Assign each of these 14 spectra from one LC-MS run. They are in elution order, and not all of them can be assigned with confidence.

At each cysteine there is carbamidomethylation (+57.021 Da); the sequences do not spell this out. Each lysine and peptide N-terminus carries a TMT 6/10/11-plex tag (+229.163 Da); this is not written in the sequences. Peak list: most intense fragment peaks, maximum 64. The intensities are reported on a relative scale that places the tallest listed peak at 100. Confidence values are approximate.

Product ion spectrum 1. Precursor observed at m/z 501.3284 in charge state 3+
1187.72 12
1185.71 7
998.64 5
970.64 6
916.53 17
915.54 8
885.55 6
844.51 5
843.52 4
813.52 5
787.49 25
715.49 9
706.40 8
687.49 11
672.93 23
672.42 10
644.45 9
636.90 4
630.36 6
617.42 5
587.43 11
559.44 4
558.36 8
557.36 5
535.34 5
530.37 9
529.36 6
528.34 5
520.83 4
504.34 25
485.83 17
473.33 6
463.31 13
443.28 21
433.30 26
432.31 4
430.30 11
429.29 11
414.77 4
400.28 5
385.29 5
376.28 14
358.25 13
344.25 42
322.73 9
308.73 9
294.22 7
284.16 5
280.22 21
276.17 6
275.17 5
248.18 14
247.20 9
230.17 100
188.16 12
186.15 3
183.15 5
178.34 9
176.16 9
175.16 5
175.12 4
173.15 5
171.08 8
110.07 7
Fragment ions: 376.28: y1 +K; 433.30: y2 +G; 504.34: y3 +A; 617.42: y4 +L; 787.49: y6 +P[+15.9949]G; 915.54: y8 +GA; 587.43: b1 +K; 294.22: b1^2; 644.45: b2 +G; 322.73: b2^2; 715.49: b3 +A; 358.25: b3^2; 414.77: b4^2 +P[+15.9949]; 885.55: b5 +G; 443.28: b5^2; 998.64: b6 +L; 535.34: b7^2 +A; 559.44: a1; 687.49: a3; 970.64: a6; 284.16: int(P[+15.9949]GL); 230.17: tag ion
Candidate sequences:
  KGAP[+15.9949]GLAGK, probability 90%
Chemical formula: C59[13C]12H123N14[15N]3O17; Precursor neutral mass: 1500.963 Da

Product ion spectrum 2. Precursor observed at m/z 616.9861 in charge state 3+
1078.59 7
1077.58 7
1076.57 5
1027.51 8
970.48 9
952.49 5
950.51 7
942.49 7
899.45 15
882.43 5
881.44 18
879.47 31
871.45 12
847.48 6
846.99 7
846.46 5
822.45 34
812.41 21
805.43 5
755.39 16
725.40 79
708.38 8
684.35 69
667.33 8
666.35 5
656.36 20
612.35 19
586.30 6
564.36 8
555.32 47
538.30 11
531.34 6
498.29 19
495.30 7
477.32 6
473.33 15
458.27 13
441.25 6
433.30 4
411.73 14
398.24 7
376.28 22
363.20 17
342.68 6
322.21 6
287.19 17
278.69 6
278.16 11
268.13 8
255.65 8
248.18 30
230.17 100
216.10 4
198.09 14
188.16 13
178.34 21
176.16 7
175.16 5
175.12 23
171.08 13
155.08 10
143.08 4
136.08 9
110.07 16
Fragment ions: 175.12: y1 +R; 458.27: y4 +P[+15.9949]GL; 278.16: y5^2 +P; 612.35: y6 +G; 725.40: y7 +P[+15.9949]; 363.20: y7^2; 822.45: y8 +P; 411.73: y8^2; 879.47: y9 +G; 950.51: y10 +A; 287.19: b1 +G; 498.29: b3 +PN; 555.32: b4 +G; 684.35: b5 +E; 755.39: b6 +A; 812.41: b7 +G; 899.45: b8 +S; 970.48: b9 +A; 1027.51: b10 +G; 441.25: y4-17; 538.30: y5-17; 708.38: y7-17; 666.35: b5-18; 667.33: b5-17; 881.44: b8-18; 882.43: b8-17; 656.36: a5; 871.45: a8; 942.49: a9; 143.08: int(P[+15.9949]G-28); 155.08: int(GP); 171.08: int(P[+15.9949]G); 198.09: int(AGS-18); 216.10: int(AGS); 268.13: int(GPP[+15.9949]); 230.17: tag ion
Candidate sequences:
  GPNGEAGSAGPP[+15.9949]GPP[+15.9949]GLR, probability 75%
Precursor neutral mass: 1847.936 Da

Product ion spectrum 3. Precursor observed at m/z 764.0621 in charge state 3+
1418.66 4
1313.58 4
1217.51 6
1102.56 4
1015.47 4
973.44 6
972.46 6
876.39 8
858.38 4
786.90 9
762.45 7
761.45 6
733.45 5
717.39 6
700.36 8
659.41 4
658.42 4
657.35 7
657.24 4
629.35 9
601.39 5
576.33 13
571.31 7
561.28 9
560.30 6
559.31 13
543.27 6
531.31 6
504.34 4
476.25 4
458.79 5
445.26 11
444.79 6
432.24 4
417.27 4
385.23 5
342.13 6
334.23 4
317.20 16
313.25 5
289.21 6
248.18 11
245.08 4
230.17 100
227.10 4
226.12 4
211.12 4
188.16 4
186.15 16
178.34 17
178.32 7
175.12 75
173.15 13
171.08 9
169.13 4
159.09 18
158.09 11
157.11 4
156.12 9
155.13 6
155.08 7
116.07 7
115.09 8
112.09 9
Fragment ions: 175.12: y1 +R; 717.39: y5; 317.20: b1 +S; 445.26: b2 +Q; 559.31: b3 +N; 458.79: b4^2 +K; 629.35: b7^2 +PED; 786.90: b10^2 +EAD; 157.11: y1-18; 158.09: y1-17; 385.23: y3-17; 571.31: y4-17; 700.36: y5-17; 1015.47: y8-17; 289.21: a1; 417.27: a2; 531.31: a3; 342.13: int(PED); 543.27: int(EWAR); 657.24: int(PEDEAD); 112.09: R-17 immonium; 159.09: W immonium; 230.17: tag ion
Candidate sequences:
  SQNKPEDEADEWARR via the M+1 peak, probability 99%
Chemical formula: C91[13C]8H155N27[15N]2O33; Precursor neutral mass: 2289.164 Da (M+1 peak)

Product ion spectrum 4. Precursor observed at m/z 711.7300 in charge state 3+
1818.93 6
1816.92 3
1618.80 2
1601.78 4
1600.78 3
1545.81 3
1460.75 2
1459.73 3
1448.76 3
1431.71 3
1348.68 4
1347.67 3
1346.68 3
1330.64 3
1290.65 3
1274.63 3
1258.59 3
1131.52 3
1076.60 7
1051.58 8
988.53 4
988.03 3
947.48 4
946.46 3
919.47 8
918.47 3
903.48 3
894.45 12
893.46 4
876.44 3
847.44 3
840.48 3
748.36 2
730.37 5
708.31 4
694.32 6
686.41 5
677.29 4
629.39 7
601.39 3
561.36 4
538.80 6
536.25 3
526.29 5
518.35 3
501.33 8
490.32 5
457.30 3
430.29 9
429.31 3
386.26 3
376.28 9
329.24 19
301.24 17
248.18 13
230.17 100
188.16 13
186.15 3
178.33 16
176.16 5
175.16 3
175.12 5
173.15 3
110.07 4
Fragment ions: no assignments
Candidate sequences: no confident match
Precursor neutral mass: 2132.168 Da

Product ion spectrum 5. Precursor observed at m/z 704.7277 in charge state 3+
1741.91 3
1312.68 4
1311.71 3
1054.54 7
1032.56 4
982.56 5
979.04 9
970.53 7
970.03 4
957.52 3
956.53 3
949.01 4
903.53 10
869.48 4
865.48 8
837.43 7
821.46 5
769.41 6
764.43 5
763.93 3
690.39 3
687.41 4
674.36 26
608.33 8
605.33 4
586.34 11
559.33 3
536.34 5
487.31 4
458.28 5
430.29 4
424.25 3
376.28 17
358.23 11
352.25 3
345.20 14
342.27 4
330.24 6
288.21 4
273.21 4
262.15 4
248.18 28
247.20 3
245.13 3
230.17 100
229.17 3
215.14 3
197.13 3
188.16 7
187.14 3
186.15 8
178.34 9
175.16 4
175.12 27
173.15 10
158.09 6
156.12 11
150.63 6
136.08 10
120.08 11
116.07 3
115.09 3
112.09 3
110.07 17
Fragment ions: 175.12: y1 +R; 262.15: y2 +S; 345.20: y6^2; 903.53: y8 +TL; 763.93: y11^2 +EKD[+21.9819]; 358.23: b1 +Q; 586.34: b3 +LD; 605.33: b6^2 +EKD[+21.9819]; 869.48: b11^2; 158.09: y1-17; 245.13: y2-17; 330.24: a1; 112.09: R-17 immonium; 230.17: tag ion; 764.43: y11^2 M+1
Candidate sequences:
  QLDEKDTLVSQLSR + a sodium ion in place of a proton (+21.982 Da) (site open), probability 90%
Precursor neutral mass: 2111.161 Da

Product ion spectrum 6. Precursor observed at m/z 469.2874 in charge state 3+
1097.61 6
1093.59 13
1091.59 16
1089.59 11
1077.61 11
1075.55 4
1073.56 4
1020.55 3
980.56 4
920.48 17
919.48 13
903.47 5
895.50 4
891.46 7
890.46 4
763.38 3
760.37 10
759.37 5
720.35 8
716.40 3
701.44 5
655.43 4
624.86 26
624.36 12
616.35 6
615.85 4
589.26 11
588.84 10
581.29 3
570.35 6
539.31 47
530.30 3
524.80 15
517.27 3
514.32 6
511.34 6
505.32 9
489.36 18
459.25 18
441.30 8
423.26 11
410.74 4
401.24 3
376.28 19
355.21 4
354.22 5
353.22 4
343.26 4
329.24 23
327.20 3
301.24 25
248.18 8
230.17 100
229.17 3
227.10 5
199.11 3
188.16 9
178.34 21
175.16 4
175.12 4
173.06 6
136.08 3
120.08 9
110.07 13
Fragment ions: 376.28: y1 +K; 489.36: y2 +L; 980.56: y7; 1077.61: y8 +P; 539.31: y8^2; 329.24: b1 +V; 570.35: b4 +PSG; 530.30: y8-18^2; 301.24: a1; 589.26: int(PSGLPD[+21.9819]); 230.17: tag ion
Candidate sequences:
  VPSGLPDLK plus a sodium ion in place of a proton (+21.982 Da), site not determined, probability 90%
Precursor neutral mass: 1404.840 Da

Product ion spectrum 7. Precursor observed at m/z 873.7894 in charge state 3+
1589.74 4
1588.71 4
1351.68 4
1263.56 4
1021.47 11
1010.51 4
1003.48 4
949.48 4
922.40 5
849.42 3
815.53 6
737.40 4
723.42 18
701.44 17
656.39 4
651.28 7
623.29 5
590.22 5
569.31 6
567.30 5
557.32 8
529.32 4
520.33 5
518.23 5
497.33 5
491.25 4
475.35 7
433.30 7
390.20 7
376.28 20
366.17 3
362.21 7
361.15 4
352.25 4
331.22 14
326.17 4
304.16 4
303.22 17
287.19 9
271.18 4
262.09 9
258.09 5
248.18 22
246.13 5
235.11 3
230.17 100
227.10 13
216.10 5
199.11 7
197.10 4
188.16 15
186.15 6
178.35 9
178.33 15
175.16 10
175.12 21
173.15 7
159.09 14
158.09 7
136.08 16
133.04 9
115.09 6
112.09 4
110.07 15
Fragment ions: 376.28: y1 +K; 475.35: y2 +V; 723.42: y4 +PE[+21.9819]; 331.22: b1 +T; 557.32: b3 +PE; 656.39: b4 +V; 949.48: y6-18; 303.22: a1; 529.32: a3; 110.07: H immonium; 133.04: C(cam) immonium; 230.17: tag ion
Candidate sequences:
  TPEVTCVVVDVSHEDPEVK with a sodium ion in place of a proton (+21.982 Da) (unlocalised), probability 40%
Precursor neutral mass: 2618.346 Da

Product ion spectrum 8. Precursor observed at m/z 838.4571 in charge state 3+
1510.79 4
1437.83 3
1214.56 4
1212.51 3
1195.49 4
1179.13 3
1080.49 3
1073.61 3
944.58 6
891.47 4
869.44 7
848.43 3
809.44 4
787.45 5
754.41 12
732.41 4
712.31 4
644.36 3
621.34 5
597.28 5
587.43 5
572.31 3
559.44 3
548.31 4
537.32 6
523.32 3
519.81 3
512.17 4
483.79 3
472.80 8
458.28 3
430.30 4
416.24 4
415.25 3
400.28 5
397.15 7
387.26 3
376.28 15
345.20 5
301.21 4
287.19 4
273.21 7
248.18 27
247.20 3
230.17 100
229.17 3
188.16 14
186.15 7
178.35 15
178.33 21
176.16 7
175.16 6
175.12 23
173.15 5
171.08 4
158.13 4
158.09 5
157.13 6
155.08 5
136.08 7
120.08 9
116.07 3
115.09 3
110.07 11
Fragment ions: 376.28: y1 +K; 732.41: y4 +QNN; 869.44: y5 +D[+21.9819]; 1214.56: y8 +VMD; 587.43: b1 +K; 944.58: b4 +LED; 472.80: b4^2; 537.32: b5^2 +E; 891.47: b11^2; 559.44: a1; 230.17: tag ion
Candidate sequences:
  KLEDEILVMDDQNNK with a sodium ion in place of a proton (+21.982 Da); the site is not settled, probability 40%
Precursor neutral mass: 2512.349 Da

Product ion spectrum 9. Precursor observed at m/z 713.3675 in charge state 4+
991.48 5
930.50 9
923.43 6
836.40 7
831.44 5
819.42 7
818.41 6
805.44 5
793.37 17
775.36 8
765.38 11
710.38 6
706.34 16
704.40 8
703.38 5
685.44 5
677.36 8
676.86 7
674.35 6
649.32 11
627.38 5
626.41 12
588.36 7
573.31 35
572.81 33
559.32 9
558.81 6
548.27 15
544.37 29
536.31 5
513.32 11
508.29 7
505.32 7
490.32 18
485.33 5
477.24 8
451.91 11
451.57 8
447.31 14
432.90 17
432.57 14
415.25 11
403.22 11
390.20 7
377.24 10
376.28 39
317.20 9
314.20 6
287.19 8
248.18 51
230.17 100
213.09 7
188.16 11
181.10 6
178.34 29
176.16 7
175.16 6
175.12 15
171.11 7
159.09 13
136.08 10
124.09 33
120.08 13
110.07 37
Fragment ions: 376.28: y1 +K; 447.31: y2 +A; 544.37: y3 +P; 831.44: y14^2; 930.50: y16^2 +PT; 390.20: b1 +C; 477.24: b2 +S; 548.27: b3 +A; 649.32: b4 +T; 706.34: b5 +G; 793.37: b6 +S; 991.48: b8 +PT; 775.36: b6-18; 765.38: a6; 159.09: W immonium; 230.17: tag ion
Candidate sequences:
  CSATGSPTPTLEWTGGPGGQLPAK with a sodium ion in place of a proton (+21.982 Da); the site is not settled, probability 40%
Precursor neutral mass: 2849.441 Da

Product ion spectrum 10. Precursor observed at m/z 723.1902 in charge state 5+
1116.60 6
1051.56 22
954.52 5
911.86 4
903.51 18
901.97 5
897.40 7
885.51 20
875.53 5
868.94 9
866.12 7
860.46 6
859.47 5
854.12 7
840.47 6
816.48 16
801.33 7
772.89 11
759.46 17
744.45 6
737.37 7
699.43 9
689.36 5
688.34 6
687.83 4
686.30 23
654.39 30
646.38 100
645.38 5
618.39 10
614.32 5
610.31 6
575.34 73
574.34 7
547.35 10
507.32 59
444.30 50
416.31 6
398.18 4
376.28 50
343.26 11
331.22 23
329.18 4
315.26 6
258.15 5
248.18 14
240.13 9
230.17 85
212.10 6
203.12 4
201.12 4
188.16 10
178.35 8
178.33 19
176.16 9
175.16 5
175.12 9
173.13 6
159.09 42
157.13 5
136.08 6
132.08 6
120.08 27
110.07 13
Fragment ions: 376.28: y1 +K; 507.32: y2 +M; 654.39: y3 +F; 840.47: y4 +W; 954.52: y5 +N; 1051.56: y6 +P; 868.94: y12^2; 331.22: b1 +T; 444.30: b2 +L; 575.34: b3 +M; 646.38: b4 +A; 759.46: b5 +L; 816.48: b6 +G; 903.51: b7 +S; 1116.60: b17^2; 854.12: b20^3 +RGD; 885.51: b7-18; 416.31: a2; 547.35: a3; 618.39: a4; 875.53: a7; 173.13: int(SL-28); 201.12: int(SL); 212.10: int(PN); 240.13: int(LGS-18); 258.15: int(LGS); 329.18: int(ALGS); 398.18: int(PNW); 574.34: int(TKN[+0.9840]); 689.36: int(TKN[+0.9840]D); 110.07: H immonium; 120.08: F immonium; 136.08: Y immonium; 159.09: W immonium; 230.17: tag ion
Candidate sequences:
  TLMALGSLAVTKN[+0.9840]DGHYRGDPNWFMK via the M+1 peak, probability 80%
  TLMALGSLAVTKNDGHYRGDPNWFMK via the M+2 peak, probability 10%
Precursor neutral mass: 3610.915 Da (M+1 peak)

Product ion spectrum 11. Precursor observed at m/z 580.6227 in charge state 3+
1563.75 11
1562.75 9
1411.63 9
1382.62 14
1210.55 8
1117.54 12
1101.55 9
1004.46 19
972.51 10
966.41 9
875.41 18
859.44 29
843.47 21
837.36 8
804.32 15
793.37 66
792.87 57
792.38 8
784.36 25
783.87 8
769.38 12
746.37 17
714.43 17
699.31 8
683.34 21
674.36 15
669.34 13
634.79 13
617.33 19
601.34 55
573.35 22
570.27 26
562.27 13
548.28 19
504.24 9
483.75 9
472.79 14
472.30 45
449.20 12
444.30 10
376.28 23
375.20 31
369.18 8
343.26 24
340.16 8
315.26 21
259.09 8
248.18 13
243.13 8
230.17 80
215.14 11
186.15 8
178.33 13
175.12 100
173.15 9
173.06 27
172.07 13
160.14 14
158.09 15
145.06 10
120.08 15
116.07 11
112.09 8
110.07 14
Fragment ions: 175.12: y1 +R; 375.20: y3 +AE; 504.24: y4 +E; 617.33: y5 +I; 746.37: y6 +E; 449.20: y7^2 +E[+21.9819]; 570.27: y9^2 +LE; 634.79: y10^2 +E; 699.31: y11^2 +E; 343.26: b1 +I; 472.30: b2 +E; 601.34: b3 +E; 714.43: b4 +L; 843.47: b5 +E; 158.09: y1-17; 315.26: a1; 444.30: a2; 573.35: a3; 112.09: R-17 immonium; 230.17: tag ion
Candidate sequences:
  IEELEEEIEAER, carrying a sodium ion in place of a proton (+21.982 Da) at an undetermined site, probability 45%
  IEELEEELEAER + a sodium ion in place of a proton (+21.982 Da) (site open), probability 45%
Precursor neutral mass: 1738.846 Da

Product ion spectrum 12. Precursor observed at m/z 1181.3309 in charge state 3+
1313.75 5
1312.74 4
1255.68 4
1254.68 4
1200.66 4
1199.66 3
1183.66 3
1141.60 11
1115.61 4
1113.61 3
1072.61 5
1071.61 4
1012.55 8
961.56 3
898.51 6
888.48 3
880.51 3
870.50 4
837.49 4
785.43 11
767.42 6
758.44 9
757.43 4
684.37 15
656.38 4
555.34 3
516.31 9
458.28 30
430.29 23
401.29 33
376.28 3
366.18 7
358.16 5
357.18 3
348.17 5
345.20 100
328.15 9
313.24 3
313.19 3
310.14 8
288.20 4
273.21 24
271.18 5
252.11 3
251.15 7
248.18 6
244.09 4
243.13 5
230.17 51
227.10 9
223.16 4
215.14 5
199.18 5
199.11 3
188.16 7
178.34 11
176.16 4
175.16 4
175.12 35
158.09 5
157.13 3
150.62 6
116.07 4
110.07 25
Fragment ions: 175.12: y1 +R; 288.20: y2 +L; 401.29: y3 +L; 516.31: y4 +D; 758.44: y6 +LE; 1071.61: y9 +AIE; 1199.66: y10 +Q; 1312.74: y11 +I; 345.20: b1 +D; 458.28: b2 +L; 555.34: b3 +P; 684.37: b4 +E; 785.43: b5 +T; 898.51: b6 +L; 1012.55: b7 +N; 1141.60: b8 +E; 1254.68: b9 +L; 158.09: y1-17; 271.18: y2-17; 767.42: b5-18; 880.51: b6-18; 430.29: a2; 656.38: a4; 757.43: a5; 199.11: int(PE-28); 215.14: int(TL); 223.16: int(LH-28); 227.10: int(PE); 243.13: int(EL); 244.09: int(NE); 251.15: int(LH); 252.11: int(HN); 310.14: int(PET-18); 313.19: int(IQA); 328.15: int(PET); 357.18: int(LNE); 358.16: int(LED); 366.18: int(HLD); 110.07: H immonium; 230.17: tag ion; 1072.61: y9 M+1; 1200.66: y10 M+1; 1255.68: b9 M+1; 1313.75: y11 M+1
Candidate sequences:
  DLPETLNELHLDHNKIQAIELEDLLR via the M+2 peak, probability 90%
  DLPETLNELHLDHN[+0.9840]KIQAIELEDLLR via the M+1 peak, probability 10%
Chemical formula: C151[13C]8H261N39[15N]2O49; Precursor neutral mass: 3540.971 Da (M+2 peak)

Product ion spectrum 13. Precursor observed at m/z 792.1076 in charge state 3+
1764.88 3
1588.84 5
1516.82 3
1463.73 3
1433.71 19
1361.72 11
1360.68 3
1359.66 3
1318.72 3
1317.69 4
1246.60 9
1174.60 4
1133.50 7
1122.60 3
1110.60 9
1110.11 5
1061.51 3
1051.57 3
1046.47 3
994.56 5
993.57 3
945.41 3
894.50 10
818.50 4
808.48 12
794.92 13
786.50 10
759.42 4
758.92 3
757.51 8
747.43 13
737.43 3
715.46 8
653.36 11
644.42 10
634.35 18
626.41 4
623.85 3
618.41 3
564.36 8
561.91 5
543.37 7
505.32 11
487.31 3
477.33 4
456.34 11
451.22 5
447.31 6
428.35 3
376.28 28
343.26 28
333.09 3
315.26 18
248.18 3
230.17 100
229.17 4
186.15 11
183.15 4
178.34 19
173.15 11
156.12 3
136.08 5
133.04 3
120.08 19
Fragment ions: 376.28: y1 +K; 505.32: y2 +E; 618.41: y3 +I; 715.46: y4 +P; 786.50: y5 +A; 1051.57: y8 +GAD[+21.9819]; 1122.60: y9 +A; 343.26: b1 +L; 456.34: b2 +L; 543.37: b3 +S; 644.42: b4 +T; 757.51: b5 +L; 1588.84: b13; 487.31: y2-18; 626.41: b4-18; 315.26: a1; 428.35: a2; 120.08: F immonium; 136.08: Y immonium; 230.17: tag ion
Candidate sequences:
  LLSTLFANYAGADAPIEK plus a sodium ion in place of a proton (+21.982 Da), site not determined, probability 90%
Precursor neutral mass: 2373.301 Da

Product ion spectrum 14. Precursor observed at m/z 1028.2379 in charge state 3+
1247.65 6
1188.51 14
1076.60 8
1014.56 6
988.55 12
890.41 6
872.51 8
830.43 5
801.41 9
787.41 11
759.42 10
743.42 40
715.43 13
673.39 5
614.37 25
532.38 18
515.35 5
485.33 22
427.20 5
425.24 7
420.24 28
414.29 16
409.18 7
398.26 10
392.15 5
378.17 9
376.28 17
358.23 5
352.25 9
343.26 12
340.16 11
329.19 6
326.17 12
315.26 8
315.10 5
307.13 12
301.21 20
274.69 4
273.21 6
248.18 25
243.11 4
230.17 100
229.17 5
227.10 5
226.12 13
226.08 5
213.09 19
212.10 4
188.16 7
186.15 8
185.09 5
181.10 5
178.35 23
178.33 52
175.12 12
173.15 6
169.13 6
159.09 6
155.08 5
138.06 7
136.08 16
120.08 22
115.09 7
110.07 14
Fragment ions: 175.12: y1 +R; 532.38: y2 +K; 301.21: b1 +A; 414.29: b2 +L; 485.33: b3 +A; 614.37: b4 +E; 743.42: b5 +E; 515.35: y2-17; 273.21: a1; 326.17: int(LPD); 340.16: int(PQN); 425.24: int(PDIV); 427.20: int(PQNS); 159.09: W immonium; 230.17: tag ion
Candidate sequences:
  ALAEEPQNSLPDIVIWMLQGDKR via the M+1 peak, probability 90%
Chemical formula: C132[13C]8H227N33[15N]2O40S; Precursor neutral mass: 3081.692 Da (M+1 peak)

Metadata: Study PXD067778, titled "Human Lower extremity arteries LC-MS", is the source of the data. The sample is from Homo sapiens. Sample details: material: lower extremity artery. The enzyme used for digestion was trypsin. Precursors were fragmented using HCD; instrument: TripleTOF 5600.